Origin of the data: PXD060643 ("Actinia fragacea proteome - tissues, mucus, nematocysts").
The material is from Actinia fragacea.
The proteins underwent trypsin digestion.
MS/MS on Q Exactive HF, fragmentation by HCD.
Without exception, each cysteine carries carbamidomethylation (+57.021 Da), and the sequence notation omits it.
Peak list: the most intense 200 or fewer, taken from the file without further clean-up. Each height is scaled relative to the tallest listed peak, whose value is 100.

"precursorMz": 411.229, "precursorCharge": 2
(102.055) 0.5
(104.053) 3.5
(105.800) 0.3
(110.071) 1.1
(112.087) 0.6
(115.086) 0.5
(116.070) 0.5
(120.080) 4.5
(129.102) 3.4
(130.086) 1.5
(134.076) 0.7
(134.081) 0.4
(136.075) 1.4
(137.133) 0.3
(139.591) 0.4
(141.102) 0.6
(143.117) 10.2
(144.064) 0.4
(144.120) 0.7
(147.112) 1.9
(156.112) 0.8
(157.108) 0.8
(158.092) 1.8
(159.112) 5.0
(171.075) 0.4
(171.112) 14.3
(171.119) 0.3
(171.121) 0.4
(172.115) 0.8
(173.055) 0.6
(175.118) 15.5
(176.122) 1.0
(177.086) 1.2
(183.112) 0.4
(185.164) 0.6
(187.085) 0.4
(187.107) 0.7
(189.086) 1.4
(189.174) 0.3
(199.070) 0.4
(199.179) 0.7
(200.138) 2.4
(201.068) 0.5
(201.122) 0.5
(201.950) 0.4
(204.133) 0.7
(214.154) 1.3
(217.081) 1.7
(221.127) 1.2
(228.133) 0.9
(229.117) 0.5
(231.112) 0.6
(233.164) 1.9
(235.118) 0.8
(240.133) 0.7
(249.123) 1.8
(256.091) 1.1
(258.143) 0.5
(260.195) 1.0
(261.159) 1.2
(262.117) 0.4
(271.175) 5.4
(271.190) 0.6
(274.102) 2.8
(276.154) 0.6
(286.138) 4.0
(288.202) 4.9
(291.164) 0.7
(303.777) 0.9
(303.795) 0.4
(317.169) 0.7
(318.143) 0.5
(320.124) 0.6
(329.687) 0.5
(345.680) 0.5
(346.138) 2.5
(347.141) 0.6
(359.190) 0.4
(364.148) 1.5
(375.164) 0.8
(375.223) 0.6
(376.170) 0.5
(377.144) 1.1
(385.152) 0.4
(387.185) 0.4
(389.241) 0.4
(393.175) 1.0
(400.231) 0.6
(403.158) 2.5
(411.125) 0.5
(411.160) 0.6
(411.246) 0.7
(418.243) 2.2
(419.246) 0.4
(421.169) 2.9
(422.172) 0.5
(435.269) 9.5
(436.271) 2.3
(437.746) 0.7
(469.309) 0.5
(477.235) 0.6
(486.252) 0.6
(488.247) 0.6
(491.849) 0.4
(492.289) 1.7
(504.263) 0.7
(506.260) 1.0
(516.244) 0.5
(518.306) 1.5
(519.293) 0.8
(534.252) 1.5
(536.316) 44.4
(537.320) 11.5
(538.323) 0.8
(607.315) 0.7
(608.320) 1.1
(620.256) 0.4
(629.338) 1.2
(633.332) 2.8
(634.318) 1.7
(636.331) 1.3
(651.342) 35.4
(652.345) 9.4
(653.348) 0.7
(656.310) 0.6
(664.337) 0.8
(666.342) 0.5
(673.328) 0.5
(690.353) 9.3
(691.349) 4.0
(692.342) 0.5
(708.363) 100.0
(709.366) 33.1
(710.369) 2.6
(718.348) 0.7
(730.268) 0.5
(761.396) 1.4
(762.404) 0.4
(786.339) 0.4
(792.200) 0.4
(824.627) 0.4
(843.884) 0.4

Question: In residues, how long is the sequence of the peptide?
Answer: Its length is 7 residues.

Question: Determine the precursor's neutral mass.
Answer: A neutral mass of 820.443 Da follows from (m/z − 1.00728) × 2.

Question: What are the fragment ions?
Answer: 112.087 R-NH3 immonium, 120.080 F immonium, 143.117 a2, 144.120 a2 isotope, 157.108 y1-H2O, 158.092 y1-NH3, 171.112 b2, 172.115 b2 isotope, 173.055 int(GD), 175.118 y1, 176.122 y1 isotope, 189.086 int(DT-CO), 199.070 int(DT-H2O), 217.081 int(DT), 221.127 int(TF-CO), 231.112 int(TF-H2O), 233.164 int(FI-CO), 249.123 int(TF), 256.091 int(GDT-H2O), 258.143 a3, 261.159 int(FI), 271.175 y2-NH3, 274.102 int(GDT), 286.138 b3, 288.202 y2, 317.169 y5-H2O 2+, 345.680 y6-H2O 2+, 346.138 int(DTF-H2O), 347.141 int(DTF-H2O) isotope, 359.190 a4, 364.148 int(DTF), 387.185 b4, 418.243 y3-NH3, 419.246 y3-NH3 isotope, 421.169 int(GDTF), 422.172 int(GDTF) isotope, 435.269 y3, 436.271 y3 isotope, 477.235 int(DTFI), 506.260 a5, 516.244 b5-H2O, 518.306 y4-H2O, 519.293 y4-NH3, 534.252 b5, 536.316 y4, 537.320 y4 isotope, 538.323 y4 2nd isotope, 633.332 y5-H2O, 634.318 y5-NH3, 651.342 y5, 652.345 y5 isotope, 653.348 y5 2nd isotope, 690.353 y6-H2O, 708.363 y6, 709.366 y6 isotope, 710.369 y6 2nd isotope

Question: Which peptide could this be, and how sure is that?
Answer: LGDTFIR
Certainty: high

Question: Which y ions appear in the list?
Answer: y1, y2, y3, y4, y5 and y6.

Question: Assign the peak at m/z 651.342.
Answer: That peak, m/z 651.342, is y5: the last 5 residues (DTFIR), charge 1+.

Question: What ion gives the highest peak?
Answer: The ion y6 accounts for m/z 708.363: the last 6 residues (GDTFIR), charge 1+.